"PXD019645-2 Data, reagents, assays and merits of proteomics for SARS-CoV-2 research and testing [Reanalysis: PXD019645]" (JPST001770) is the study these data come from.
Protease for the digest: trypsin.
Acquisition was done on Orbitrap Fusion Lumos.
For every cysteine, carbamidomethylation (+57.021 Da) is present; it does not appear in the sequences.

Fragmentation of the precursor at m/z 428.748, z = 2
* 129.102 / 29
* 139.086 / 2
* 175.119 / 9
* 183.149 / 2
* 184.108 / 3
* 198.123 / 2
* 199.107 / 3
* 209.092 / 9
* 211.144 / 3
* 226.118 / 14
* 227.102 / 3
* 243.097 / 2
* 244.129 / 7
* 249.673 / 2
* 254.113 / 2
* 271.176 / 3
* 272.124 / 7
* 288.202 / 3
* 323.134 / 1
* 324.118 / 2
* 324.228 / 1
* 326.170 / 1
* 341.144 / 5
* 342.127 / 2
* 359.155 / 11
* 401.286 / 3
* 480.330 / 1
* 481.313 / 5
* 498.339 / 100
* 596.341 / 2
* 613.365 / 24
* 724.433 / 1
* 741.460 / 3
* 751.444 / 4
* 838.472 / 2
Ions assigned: 175.119 [y1 +R]; 288.202 [y2 +L]; 401.286 [y3 +I]; 498.339 [y4 +P]; 249.673 [y4(2+)]; 613.365 [y5 +D]; 741.460 [y6 +K]; 244.129 [b2 +DK]; 359.155 [b3 +D]; 271.176 [y2-NH3]; 480.330 [y4-H2O]; 481.313 [y4-NH3]; 596.341 [y5-NH3]; 724.433 [y6-NH3]; 226.118 [b2-H2O]; 227.102 [b2-NH3]; 341.144 [b3-H2O]; 342.127 [b3-NH3]; 183.149 [int(PI-CO)]; 211.144 [int(PI)]; 324.228 [int(PIL)]; 326.170 [int(DPI)]
Possible peptides:
* DKDPILR, confident, 99%
Modified residues: none
Molecular formula: C37H65N11O12
Explained intensity: 75%
Cleavages seen: 6 of 6
Neutral mass: 855.481 Da
Order not shown by the fragments: none